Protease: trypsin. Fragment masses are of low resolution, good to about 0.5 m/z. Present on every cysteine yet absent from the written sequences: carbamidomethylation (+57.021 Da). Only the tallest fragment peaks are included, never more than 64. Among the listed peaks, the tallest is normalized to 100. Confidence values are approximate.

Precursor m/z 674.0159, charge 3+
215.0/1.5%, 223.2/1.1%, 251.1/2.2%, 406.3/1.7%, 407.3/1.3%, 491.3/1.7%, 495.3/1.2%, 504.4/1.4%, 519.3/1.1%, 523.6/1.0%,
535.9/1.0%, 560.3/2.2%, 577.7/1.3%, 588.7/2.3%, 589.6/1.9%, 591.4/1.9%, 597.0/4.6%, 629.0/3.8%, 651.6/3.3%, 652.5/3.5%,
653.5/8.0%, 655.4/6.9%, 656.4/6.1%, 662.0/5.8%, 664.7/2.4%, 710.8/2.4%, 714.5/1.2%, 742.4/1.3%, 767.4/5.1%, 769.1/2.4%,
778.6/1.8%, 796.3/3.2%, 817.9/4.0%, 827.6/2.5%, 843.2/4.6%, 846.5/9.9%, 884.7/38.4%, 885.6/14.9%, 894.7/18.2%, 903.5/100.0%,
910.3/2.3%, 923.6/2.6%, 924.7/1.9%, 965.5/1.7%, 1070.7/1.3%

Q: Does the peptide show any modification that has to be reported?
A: Yes, it carries a heavy SILAC label on K18.

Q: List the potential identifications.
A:
1. TINGTLDLHDELEETLAK[Label:13C(6)15N(2)] | secure

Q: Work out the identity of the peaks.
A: 653.5: y11++, 662.0: b12++, 710.8: y12++, 767.4: y13++, 817.9: y14++, 846.5: y15++, 894.7: y16-H2O++, 903.5: y16++, 923.6: y8-NH3, 924.7: y8-NH3 isotope, 965.5: b9

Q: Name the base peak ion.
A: m/z 903.5 represents y16++, namely the last 16 residues (NGTLDLHDELEETLAK), charge 2+.